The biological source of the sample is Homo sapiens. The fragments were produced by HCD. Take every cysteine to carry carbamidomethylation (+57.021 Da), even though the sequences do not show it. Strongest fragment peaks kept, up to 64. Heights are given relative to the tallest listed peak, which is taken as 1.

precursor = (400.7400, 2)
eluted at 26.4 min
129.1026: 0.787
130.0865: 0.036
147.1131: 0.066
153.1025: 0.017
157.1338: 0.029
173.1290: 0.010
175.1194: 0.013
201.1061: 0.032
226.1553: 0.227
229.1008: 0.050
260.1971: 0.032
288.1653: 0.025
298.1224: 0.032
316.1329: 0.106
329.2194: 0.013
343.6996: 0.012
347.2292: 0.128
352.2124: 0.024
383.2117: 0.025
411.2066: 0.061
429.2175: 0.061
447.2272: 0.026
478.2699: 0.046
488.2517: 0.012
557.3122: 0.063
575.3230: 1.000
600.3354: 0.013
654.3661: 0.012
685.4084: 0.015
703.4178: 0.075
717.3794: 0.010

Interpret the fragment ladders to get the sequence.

Given a precursor m/z of 400.7400 and a charge of 2+, the neutral mass equals 799.465 Da.

y-ion ladder, read starting at the C-terminus, from H2O plus a proton (19.018):
y1 147.1131: +128.0953 = K
y2 260.1971: +113.0840 = L/I
y3 347.2292: +87.0321 = S
y4 478.2699: +131.0407 = M
y5 575.3230: +97.0531 = P
y6 703.4178: +128.0948 = K
The last y ion falls 97.05 short of MH+, which corresponds to P

From the N-terminus, the b series, with one proton (1.007) as its origin:
b2 226.1553: +225.1480 = a gap that could be K + P
b? 654.3661: +428.2108 = an open gap
From the final b ion to the full peptide (MH+, water subtracted): 128.10 = K

The matched peptide is PKPMSLK, calculated mass 799.463 Da. Note that the steps do not separate L from I.

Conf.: confident, 99%
Annotated peaks: 575.3230 (y5), 129.1026 (y1-H2O), 226.1553 (b2), 347.2292 (y3), 316.1329 (int PMS), 703.4178 (y6), 147.1131 (y1), 557.3122 (y5-H2O), 429.2175 (int PMSL), 229.1008 (int PM), 478.2699 (y4), 130.0865 (y1-NH3), 298.1224 (int PMS-H2O), 260.1971 (y2), 201.1061 (int PM-CO), 288.1653 (y5^2), 352.2124 (y6^2), 685.4084 (y6-H2O), 329.2194 (y3-H2O), 654.3661 (b6), 343.6996 (y6-NH3^2)